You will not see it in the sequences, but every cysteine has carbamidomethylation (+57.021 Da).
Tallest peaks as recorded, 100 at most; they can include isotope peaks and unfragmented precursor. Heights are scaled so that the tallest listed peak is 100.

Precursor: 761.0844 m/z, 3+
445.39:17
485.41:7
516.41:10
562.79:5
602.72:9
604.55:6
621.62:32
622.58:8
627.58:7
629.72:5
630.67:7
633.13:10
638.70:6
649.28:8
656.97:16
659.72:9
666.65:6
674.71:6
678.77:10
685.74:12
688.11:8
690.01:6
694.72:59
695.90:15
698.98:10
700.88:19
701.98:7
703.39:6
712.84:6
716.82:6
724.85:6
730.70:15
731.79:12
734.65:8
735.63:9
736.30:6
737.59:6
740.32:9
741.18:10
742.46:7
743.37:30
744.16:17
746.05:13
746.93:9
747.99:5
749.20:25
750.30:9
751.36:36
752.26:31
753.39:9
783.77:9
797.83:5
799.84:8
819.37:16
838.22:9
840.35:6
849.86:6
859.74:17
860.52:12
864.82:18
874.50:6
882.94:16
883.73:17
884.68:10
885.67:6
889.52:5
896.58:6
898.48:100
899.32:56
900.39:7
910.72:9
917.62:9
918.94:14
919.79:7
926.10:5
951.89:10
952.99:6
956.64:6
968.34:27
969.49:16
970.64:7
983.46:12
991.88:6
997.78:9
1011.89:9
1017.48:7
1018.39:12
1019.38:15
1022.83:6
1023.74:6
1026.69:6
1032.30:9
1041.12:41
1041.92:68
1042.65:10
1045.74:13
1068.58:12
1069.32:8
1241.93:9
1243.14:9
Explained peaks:
m/z 445.39: y5
m/z 516.41: y6
m/z 730.70: y8
m/z 859.74: y9
m/z 1045.74: y11
m/z 1241.93: y13
m/z 621.62: y13(2+)
m/z 1041.12: y22(2+)
m/z 883.73: b18(2+)
m/z 983.46: b21(2+)
m/z 864.82: b9-H2O
m/z 1022.83: b11-H2O
Peptide candidates:
- SIPGSDVLLSAPVSVEDVAGAAVK (very likely)
Calculated mass: 2280.2213 Da; Error: +4.4 ppm; Bonds covered: 8 of 23; Observed mass: 2280.231 Da; Order not shown by the fragments: S1-I2, P3-A11, P12-V13, S14-V15, D17-V18, G20-A21, A22-K24

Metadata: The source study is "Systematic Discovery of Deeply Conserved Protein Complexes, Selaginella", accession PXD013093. Derived from Selaginella moellendorffii. Conditions of this sample: run type: fraction series; material: green tissue; extract: native protein extract, size exclusion chromatography; fraction: SEC fraction 30. Proteolysis was carried out with trypsin. Note that the instrument was Orbitrap Fusion Lumos. Fragments were measured at unit resolution, so match them within 0.5 m/z.